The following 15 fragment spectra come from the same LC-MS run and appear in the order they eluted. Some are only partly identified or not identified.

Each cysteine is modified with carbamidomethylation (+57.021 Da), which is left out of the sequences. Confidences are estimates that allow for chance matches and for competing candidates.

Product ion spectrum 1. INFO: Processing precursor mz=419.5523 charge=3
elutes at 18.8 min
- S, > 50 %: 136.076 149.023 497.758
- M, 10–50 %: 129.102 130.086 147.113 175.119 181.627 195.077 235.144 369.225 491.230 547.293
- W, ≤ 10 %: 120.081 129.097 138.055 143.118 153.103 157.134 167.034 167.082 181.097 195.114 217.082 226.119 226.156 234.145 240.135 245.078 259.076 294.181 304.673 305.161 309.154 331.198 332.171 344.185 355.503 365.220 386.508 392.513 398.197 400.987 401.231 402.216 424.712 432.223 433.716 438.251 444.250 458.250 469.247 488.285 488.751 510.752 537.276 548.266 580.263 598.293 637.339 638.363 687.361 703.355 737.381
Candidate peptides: {"YVGGPEREPPR": "favoured, 80%", "another sequence or form": "outside chance, 20%"}
Neutral mass: 1255.635 Da
Ion assignments: 175.119: y1; 369.225: y3; 469.247: y8²⁺; 497.758: y9²⁺; 332.171: y9³⁺; 547.293: y10²⁺; 637.339: y5-NH3; 432.223: y7-NH3²⁺; 488.751: y9-H2O²⁺; 235.144: a2; 195.114: int(PP); 136.076: Imm-Y

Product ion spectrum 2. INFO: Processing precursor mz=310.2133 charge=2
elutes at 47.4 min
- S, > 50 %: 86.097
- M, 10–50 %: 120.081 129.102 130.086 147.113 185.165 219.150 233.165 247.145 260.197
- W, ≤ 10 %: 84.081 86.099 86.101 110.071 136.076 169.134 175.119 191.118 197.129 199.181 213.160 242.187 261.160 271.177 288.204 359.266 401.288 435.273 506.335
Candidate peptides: none found
Neutral mass: 618.412 Da

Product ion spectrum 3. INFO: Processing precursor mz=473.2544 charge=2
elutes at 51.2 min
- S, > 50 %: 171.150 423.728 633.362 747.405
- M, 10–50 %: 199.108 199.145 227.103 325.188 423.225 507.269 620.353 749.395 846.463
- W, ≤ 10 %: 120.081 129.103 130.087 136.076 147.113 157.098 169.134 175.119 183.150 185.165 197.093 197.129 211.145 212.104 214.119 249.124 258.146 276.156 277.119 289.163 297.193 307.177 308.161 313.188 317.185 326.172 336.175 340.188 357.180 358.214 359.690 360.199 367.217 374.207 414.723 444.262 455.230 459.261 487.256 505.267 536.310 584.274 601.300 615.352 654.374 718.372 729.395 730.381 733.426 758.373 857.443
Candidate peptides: {"TTQKNPEK": "uncertain, 40%", "another sequence or form": "uncertain, 60%"}
Neutral mass: 944.494 Da
Ion assignments: 147.113: y1; 276.156: y2; 487.256: y4; 615.352: y5; 459.261: b4; 129.103: y1-H2O; 130.087: y1-NH3; 258.146: y2-H2O
Likely co-fragmented peptide: VVNPLFEK [z=2] - 199.145: b2; 313.188: b3; 423.225: y3; 536.310: y4; 633.362: y5

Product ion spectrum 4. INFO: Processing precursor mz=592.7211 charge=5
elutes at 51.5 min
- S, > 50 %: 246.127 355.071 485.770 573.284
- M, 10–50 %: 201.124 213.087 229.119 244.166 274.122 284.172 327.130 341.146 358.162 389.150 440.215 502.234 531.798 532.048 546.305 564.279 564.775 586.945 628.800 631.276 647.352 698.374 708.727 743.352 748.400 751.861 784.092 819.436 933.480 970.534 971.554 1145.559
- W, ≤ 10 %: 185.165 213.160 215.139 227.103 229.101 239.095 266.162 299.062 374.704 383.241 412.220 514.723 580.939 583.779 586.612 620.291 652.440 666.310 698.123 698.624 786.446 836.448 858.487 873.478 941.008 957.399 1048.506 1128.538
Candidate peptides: {"GLPAGDVPEPVQKPHEGPGEMGKPVVIPK": "uncertain, 45%", "another sequence or form": "uncertain, 55%"}
Neutral mass: 2958.569 Da
Ion assignments: 244.166: y2; 652.440: y6; 836.448: y16²⁺; 708.727: y20³⁺; 784.092: y22³⁺
Likely co-fragmented peptide: CIDLEPDNATTYVHK [z=3] - 274.122: b2; 284.172: y2; 383.241: y3; 389.150: b3; 502.234: b4; 546.305: y4; 631.276: b5; 647.352: y5; 748.400: y6; 819.436: y7; 933.480: y8; 957.399: b8; 1048.506: y9; 1145.559: y10

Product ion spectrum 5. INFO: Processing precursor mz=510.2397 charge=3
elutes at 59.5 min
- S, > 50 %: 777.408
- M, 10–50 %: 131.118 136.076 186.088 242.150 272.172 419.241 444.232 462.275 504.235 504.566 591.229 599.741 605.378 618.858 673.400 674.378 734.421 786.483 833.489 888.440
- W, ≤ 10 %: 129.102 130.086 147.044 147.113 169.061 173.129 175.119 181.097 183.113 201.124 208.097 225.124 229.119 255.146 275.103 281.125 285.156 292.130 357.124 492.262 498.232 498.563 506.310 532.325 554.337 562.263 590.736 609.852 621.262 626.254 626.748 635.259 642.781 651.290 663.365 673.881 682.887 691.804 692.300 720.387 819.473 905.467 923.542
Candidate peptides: unknown
Neutral mass: 1527.697 Da

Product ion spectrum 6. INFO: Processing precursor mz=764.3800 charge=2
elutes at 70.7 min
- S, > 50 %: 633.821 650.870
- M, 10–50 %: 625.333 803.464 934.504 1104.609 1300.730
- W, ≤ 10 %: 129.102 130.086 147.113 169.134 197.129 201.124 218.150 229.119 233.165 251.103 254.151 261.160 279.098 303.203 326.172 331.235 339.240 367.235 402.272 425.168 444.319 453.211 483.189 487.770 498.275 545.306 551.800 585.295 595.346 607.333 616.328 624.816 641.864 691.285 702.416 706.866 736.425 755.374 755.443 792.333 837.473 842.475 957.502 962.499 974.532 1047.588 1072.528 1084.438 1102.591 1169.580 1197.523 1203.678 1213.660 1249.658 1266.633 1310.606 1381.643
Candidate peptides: {"DYFGAHTYELLAK": "probable, 90%"}
PTMs: none
Molecular formula: C72H102N16O21
Precursor mass error: +3.2 ppm
Share of listed intensity explained: 28%
Neutral mass: 1526.745 Da
Ion assignments: 147.113: y1; 218.150: y2; 331.235: y3; 444.319: y4; 736.425: y6; 837.473: y7; 974.532: y8; 487.770: y8²⁺; 1102.591: y10; 551.800: y10²⁺; 1249.658: y11; 625.333: y11²⁺; 706.866: y12²⁺; 279.098: b2; 483.189: b4; 691.285: b6; 792.333: b7; 1084.438: b9; 1197.523: b10; 1310.606: b11; 1381.643: b12; 129.102: y1-H2O; 130.086: y1-NH3; 201.124: y2-NH3; 957.502: y8-NH3; 616.328: y11-H2O²⁺; 251.103: a2; 755.374: precursor-H2O²⁺
Likely co-fragmented peptide: VEPVGLMTGSGVVGVK [z=2] - 229.119: b2; 303.203: y3; 326.172: b3; 402.272: y4; 595.346: b6; 702.416: y8; 803.464: y9; 934.504: y10; 1047.588: y11; 1104.609: y12; 1203.678: y13; 1300.730: y14

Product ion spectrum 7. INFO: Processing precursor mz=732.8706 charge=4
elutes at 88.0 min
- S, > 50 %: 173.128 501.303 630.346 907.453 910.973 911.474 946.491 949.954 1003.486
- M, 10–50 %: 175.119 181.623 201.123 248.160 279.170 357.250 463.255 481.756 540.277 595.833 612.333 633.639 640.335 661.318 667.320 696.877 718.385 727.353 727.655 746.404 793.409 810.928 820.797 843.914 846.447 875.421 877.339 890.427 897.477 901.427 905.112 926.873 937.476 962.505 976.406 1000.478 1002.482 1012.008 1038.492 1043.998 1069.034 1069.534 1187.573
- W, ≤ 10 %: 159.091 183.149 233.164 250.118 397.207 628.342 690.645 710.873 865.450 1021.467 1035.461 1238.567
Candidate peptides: unidentified
Neutral mass: 2927.453 Da

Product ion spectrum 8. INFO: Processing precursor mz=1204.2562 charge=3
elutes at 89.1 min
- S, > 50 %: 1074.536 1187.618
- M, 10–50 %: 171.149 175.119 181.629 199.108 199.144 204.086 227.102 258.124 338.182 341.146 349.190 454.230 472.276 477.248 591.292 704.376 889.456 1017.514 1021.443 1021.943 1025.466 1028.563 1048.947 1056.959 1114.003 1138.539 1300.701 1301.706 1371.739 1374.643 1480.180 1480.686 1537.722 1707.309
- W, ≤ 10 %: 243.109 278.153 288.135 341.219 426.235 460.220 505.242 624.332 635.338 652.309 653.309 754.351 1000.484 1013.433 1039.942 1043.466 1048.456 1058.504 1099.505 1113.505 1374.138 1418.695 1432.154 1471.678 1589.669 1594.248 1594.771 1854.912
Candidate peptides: no confident match
Neutral mass: 3609.747 Da

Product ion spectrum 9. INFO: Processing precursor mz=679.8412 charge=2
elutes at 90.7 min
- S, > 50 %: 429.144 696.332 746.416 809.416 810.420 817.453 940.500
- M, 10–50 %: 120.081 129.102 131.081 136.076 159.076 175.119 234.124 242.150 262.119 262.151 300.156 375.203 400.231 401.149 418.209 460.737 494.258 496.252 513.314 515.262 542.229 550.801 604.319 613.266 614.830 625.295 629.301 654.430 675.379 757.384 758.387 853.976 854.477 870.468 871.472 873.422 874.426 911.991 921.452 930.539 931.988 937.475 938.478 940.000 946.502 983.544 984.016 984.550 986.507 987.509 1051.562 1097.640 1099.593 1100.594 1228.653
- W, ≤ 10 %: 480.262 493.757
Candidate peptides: unassigned
Neutral mass: 1357.668 Da

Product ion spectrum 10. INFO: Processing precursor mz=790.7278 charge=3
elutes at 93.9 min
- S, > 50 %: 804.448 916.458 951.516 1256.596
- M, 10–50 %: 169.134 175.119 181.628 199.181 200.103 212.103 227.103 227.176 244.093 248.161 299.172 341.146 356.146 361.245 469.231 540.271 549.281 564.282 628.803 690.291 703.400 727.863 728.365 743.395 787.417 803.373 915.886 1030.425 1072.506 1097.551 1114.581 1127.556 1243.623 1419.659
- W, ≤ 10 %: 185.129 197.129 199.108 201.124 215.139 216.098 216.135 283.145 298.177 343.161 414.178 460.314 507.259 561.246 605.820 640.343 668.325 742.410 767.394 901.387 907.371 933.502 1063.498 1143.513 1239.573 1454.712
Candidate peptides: unknown
Neutral mass: 2369.162 Da

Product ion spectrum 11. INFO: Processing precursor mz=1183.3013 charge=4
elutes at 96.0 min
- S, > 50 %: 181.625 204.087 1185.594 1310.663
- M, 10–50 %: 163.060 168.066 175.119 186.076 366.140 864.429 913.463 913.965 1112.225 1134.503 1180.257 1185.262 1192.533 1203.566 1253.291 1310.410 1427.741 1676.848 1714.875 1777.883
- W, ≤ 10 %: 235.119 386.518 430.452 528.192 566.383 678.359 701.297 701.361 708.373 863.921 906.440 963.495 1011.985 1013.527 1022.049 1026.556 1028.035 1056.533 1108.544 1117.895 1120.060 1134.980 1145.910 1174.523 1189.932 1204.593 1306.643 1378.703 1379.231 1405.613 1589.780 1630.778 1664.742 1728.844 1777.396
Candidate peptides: no peptide assigned
Neutral mass: 4729.176 Da

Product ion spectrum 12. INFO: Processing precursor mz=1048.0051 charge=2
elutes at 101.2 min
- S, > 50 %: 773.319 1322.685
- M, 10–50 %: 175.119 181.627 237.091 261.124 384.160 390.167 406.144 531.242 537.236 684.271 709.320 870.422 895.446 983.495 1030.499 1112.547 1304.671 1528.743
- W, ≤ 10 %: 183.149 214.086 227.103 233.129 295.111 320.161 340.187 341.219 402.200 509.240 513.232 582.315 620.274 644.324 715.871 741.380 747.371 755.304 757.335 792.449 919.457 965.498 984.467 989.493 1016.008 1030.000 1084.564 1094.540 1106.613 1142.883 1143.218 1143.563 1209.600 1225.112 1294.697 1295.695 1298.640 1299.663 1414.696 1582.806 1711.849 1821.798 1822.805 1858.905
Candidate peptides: unassigned
Neutral mass: 2093.996 Da

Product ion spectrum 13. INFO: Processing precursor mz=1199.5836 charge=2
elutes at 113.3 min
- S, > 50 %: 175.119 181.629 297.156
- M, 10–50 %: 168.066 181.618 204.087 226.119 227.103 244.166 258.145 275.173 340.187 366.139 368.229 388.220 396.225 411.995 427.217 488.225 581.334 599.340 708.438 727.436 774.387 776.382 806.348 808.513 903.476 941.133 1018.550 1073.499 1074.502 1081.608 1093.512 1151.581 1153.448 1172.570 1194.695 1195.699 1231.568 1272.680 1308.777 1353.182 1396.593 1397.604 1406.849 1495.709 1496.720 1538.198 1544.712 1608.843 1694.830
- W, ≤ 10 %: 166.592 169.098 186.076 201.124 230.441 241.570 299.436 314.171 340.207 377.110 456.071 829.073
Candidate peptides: no confident match
Neutral mass: 2397.153 Da

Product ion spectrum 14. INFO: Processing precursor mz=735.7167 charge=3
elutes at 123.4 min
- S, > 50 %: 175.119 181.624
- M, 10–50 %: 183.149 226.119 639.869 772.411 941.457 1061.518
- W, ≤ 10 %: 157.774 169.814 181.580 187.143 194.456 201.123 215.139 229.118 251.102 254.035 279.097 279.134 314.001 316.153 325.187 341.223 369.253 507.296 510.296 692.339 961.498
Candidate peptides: none found
Neutral mass: 2204.128 Da

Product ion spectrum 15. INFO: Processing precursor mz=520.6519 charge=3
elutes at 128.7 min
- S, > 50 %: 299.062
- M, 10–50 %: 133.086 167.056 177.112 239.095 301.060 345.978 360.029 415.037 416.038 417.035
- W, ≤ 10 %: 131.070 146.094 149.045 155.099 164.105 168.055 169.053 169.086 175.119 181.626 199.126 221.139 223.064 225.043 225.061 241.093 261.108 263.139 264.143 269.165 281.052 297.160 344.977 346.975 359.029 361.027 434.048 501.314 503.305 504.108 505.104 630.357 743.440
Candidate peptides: unassigned
Neutral mass: 1558.934 Da

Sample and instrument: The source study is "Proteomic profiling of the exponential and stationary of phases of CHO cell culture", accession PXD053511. organism=Cricetulus griseus. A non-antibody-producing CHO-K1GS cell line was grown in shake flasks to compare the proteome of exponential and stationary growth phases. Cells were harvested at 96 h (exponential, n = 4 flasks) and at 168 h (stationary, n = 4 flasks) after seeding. Sample conditions: strain: CHO-K1GS (non-antibody producing); material: cell pellet; medium: CD FortiCHO with 4 mM L-glutamine; treatment: cycloheximide before harvest; dose: 100 µg/ml for 5 min; time: 96 h (exponential phase). The enzyme used for digestion was trypsin. Tandem mass spectra were obtained on Orbitrap Eclipse by means of HCD fragmentation.